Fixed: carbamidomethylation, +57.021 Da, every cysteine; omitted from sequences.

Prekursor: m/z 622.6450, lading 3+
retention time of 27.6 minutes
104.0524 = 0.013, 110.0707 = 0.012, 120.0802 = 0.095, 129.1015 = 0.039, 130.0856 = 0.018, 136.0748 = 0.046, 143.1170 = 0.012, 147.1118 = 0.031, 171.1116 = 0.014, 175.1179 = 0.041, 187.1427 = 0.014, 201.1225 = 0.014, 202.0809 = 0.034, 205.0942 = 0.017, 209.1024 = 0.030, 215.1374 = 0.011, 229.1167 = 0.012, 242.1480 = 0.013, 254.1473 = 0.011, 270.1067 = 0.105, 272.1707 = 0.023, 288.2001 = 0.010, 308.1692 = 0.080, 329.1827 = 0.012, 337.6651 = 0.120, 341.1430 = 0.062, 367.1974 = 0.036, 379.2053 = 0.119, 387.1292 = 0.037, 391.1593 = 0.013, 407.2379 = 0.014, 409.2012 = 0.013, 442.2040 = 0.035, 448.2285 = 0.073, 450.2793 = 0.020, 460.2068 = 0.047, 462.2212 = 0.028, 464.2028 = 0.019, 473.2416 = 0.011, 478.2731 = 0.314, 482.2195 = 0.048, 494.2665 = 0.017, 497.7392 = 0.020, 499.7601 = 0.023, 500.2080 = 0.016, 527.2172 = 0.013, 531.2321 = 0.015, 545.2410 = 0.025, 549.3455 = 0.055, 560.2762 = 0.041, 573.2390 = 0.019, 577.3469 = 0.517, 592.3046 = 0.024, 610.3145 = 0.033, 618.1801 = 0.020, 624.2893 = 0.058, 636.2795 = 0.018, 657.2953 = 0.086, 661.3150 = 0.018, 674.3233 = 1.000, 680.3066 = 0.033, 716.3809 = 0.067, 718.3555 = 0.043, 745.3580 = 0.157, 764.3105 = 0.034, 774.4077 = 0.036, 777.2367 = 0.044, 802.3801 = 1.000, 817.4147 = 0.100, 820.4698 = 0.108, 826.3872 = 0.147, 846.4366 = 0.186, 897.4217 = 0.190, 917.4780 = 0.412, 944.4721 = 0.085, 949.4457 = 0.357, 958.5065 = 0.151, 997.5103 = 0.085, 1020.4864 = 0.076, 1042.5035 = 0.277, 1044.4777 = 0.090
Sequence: AHVAVVPGDAFGAPECIR
Certainty: almost certain
Modified residues: only the fixed ones
Formula: C82H128N24O24S
Cleavages seen: 13 of 17
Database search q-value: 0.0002
Protein: Aminotransferase class I/classII large domain-containing protein (PPAR00522_LOCUS736, A0A7S0UML8)
Residues: 408-425
Neutral mass: 1864.913 Da
Stretches of unproven order: A1-H2, P7-D9, P14-E15
Fragment annotation:
* 175.1179 = y1
* 288.2001 = y2
* 448.2285 = y3
* 674.3233 = y5
* 337.6651 = y5++
* 745.3580 = y6
* 802.3801 = y7
* 949.4457 = y8
* 1020.4864 = y9
* 209.1024 = b2
* 308.1692 = b3
* 379.2053 = b4
* 478.2731 = b5
* 577.3469 = b6
* 846.4366 = b9
* 917.4780 = b10
* 657.2953 = y5-NH3
* 450.2793 = a5
* 549.3455 = a6
* 143.1170 = int(VA-CO)
* 171.1116 = int(VA)
* 205.0942 = int(FG)
* 254.1473 = int(VPG)
* 270.1067 = int(PGD)
* 341.1430 = int(PGDA)
* 387.1292 = int(PEC)
* 391.1593 = int(GDAF)
* 407.2379 = int(HVAV)
* 110.0707 = immonium H
* 120.0802 = immonium F

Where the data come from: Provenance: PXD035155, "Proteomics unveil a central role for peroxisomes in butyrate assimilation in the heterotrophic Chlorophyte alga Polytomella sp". The analysed material came from Polytomella sp. SAG 198.80. Sample conditions: strain: SAG 198.80; material: cells; medium: HAP medium with acetate (1 gC/L); time: exponential growth phase. The sample was digested using trypsin. Note that the instrument was Q Exactive HF.